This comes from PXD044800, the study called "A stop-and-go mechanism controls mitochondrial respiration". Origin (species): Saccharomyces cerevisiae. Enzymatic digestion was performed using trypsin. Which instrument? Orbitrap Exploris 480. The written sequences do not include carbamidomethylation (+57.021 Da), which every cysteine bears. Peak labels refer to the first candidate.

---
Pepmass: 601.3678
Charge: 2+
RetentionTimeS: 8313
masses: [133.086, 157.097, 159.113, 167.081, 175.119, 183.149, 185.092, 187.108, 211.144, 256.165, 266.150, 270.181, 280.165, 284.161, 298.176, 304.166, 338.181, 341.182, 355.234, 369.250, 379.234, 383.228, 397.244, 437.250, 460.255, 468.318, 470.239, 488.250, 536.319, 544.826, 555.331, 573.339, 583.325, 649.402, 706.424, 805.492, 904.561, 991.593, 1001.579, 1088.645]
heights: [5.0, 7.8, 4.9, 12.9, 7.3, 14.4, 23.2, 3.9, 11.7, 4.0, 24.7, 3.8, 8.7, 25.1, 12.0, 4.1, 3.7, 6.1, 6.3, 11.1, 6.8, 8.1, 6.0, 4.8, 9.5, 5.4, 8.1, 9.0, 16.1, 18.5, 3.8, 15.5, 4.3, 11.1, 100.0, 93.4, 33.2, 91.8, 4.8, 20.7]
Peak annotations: y6 706.42, y7 805.49, y9 991.59, y8 904.56, internal-PSV 284.16, internal-PSV-H2O 266.15, internal-PS 185.09, y10 1088.65, y10²⁺ 544.83, y4 536.32, a2 183.15, internal-PS-H2O 167.08, b3 298.18, b2 211.14, a4 369.25, y5 649.40, b3-H2O 280.17, internal-PSVV 383.23, internal-VG 157.10, y1 175.12, b4-H2O 379.23, b4 397.24, internal-SV-CO 159.11, y3 437.25, internal-VVG 256.17, internal-SV 187.11, a3 270.18, y2 338.18
Peptide call: LPSVVGIVVYR (99%)
Modifications: none | Formula: C57H96N14O14 | Precursor error: -1.7 ppm | Share of listed intensity explained: 88% | Backbone bonds with an ion: 10 of 10 | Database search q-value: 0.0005 | Peptide ends: one end was not made by the enzyme | Order taken from the database: none